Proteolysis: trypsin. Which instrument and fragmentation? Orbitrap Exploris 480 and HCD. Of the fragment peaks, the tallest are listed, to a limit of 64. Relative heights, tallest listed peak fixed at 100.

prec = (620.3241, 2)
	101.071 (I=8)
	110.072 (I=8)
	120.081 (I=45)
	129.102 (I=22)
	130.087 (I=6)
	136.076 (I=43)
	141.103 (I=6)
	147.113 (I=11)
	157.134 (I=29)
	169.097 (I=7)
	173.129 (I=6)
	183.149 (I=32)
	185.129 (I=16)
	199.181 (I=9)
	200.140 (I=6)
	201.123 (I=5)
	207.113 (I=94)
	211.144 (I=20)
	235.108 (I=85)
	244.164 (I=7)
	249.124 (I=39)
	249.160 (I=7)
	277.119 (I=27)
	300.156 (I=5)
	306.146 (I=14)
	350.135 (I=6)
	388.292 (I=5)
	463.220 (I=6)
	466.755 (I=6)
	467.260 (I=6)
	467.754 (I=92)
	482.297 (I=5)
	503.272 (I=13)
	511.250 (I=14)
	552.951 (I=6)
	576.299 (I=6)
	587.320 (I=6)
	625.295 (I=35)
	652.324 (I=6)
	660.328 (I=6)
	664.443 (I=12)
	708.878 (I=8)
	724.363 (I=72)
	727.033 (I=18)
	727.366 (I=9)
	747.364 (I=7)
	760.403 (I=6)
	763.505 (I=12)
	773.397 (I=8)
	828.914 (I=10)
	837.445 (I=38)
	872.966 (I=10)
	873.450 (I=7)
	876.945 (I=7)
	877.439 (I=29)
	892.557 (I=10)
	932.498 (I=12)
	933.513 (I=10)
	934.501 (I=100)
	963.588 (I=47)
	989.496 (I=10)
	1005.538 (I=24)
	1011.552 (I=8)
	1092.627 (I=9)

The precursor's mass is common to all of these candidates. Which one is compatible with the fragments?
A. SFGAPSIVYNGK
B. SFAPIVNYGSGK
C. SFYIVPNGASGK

Candidate B: SFAPIVNYGSGK. Number of matched b and y ions: 5 for A, 11 for B and 5 for C.

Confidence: 99%
Assigned peaks:
y1 147.113
y5 511.250
y6 625.295
y7 724.363
y8 837.445
y9 934.501
y9++ 467.754
y10 1005.538
y10++ 503.272
b2 235.108
b3 306.146
y1-H2O 129.102
y1-NH3 130.087
a2 207.113
int(AP-CO) 141.103
int(AP) 169.097
int(PI-CO) 183.149
int(PI) 211.144
int(PIVNY) 587.320
immonium F 120.081
immonium Y 136.076
Probable co-eluting peptide: FEAEVYILKK/2 at m/z 620.35, with b2 277.119, y3 388.292, y5 664.443, y6 763.505, y7 892.557, y8 963.588, y9 1092.627